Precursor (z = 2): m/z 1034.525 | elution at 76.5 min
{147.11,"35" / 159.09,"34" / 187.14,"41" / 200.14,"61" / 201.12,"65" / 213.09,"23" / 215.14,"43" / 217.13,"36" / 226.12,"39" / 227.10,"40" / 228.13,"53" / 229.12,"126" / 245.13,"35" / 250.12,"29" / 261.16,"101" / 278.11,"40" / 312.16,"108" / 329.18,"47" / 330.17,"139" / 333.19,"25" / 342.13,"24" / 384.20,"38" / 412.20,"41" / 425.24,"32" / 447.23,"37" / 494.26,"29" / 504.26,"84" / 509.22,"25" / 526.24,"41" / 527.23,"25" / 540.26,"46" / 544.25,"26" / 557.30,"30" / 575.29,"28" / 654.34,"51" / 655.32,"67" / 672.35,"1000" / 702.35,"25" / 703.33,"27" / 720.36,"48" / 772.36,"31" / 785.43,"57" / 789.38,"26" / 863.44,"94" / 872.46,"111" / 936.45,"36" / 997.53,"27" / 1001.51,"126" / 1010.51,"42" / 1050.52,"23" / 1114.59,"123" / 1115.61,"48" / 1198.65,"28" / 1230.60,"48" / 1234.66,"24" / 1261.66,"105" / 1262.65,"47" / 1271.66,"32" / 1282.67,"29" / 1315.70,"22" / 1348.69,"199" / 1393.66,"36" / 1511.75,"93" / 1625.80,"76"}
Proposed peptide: VETLNYSFLESIPAGWNK
Estimated probability: 99%
Modifications: none | Formula: C96H142N22O29 | Calculated mass: 2067.0313 Da | Backbone bonds with an ion: 16 of 17 | Observed mass: 2067.035 Da
Fragment matches:
{147.11,"35" "y1" / 159.09,"34" "immonium W" / 187.14,"41" "internal-TL-CO" / 200.14,"61" "internal-LN-CO" / 201.12,"65" "a2" / 213.09,"23" "?" / 215.14,"43" "internal-TL" / 217.13,"36" "?" / 226.12,"39" "internal-PAG" / 227.10,"40" "?" / 228.13,"53" "internal-LN" / 229.12,"126" "b2" / 245.13,"35" "?" / 250.12,"29" "internal-NY-CO" / 261.16,"101" "y2" / 278.11,"40" "internal-NY" / 312.16,"108" "b3-H2O" / 329.18,"47" "internal-TLN" / 330.17,"139" "b3" / 333.19,"25" "?" / 342.13,"24" "?" / 384.20,"38" "?" / 412.20,"41" "internal-PAGW" / 425.24,"32" "b4-H2O" / 447.23,"37" "y3" / 494.26,"29" "?" / 504.26,"84" "y4" / 509.22,"25" "?" / 526.24,"41" "internal-PAGWN" / 527.23,"25" "?" / 540.26,"46" "b5-NH3" / 544.25,"26" "?" / 557.30,"30" "b5" / 575.29,"28" "y5" / 654.34,"51" "?" / 655.32,"67" "y6-NH3" / 672.35,"1000" "y6" / 702.35,"25" "b6-H2O" / 703.33,"27" "b6-NH3" / 720.36,"48" "b6" / 772.36,"31" "?" / 785.43,"57" "y7" / 789.38,"26" "b7-H2O" / 863.44,"94" "?" / 872.46,"111" "y8" / 936.45,"36" "b8-H2O" / 997.53,"27" "?" / 1001.51,"126" "y9" / 1010.51,"42" "?" / 1050.52,"23" "b9-NH3" / 1114.59,"123" "y10" / 1115.61,"48" "?" / 1198.65,"28" "?" / 1230.60,"48" "?" / 1234.66,"24" "?" / 1261.66,"105" "y11" / 1262.65,"47" "?" / 1271.66,"32" "?" / 1282.67,"29" "?" / 1315.70,"22" "?" / 1348.69,"199" "y12" / 1393.66,"36" "?" / 1511.75,"93" "y13" / 1625.80,"76" "y14"}

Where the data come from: Species sampled: Maribacter sp. MAR_2009_72. Recorded for this sample: strain: MAR_2009_72 (DSM 29384); material: cells; medium: HaHa_100V with 0.3 g/L casamino acids; treatment: galactose; dose: 2 g/L; time: harvest at OD600 0.25. Proteins were subjected to digestion with trypsin. The instrument was Q Exactive HF, and the fragmentation method was HCD.